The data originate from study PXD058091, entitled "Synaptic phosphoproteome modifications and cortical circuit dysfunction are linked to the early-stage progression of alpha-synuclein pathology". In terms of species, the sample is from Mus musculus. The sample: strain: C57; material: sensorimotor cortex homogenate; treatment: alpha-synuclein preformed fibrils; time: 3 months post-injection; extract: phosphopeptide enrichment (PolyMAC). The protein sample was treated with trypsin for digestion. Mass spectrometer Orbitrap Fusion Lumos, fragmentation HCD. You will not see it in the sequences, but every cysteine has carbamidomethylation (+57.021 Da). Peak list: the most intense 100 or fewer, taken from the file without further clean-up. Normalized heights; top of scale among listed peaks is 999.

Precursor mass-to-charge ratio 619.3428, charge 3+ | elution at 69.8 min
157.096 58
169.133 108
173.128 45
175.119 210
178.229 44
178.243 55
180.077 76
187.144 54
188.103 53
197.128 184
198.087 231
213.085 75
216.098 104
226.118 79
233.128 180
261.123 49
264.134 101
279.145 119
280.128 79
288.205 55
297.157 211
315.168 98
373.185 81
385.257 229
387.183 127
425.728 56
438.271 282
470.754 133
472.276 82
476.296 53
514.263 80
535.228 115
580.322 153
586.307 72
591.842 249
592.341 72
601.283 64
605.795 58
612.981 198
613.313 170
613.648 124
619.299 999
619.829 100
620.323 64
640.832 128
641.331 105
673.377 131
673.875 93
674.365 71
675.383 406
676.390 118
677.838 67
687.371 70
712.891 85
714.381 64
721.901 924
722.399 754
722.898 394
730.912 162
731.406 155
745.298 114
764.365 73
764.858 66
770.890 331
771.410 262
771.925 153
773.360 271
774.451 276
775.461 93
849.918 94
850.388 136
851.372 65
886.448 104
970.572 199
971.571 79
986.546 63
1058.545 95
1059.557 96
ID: KTVFAGAVPVLPAS(ph)PPPK
Confidence in the match: 0.90
Alternatives: n/a
Mods: phosphorylation on S14
Formula: C85H139N20O24P
Mass error: +3.1 ppm
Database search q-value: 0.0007
Protein: Epidermal growth factor receptor substrate 15-like 1 (Eps15l1, Q60902)
Identified fragments:
m/z 387.183: y7^2+
m/z 438.271: y4
m/z 675.383: b7
m/z 676.390: b7 isotope
m/z 773.360: y7
m/z 774.451: b8
m/z 775.461: b8 isotope
m/z 886.448: y8
m/z 970.572: b10
m/z 971.571: b10 isotope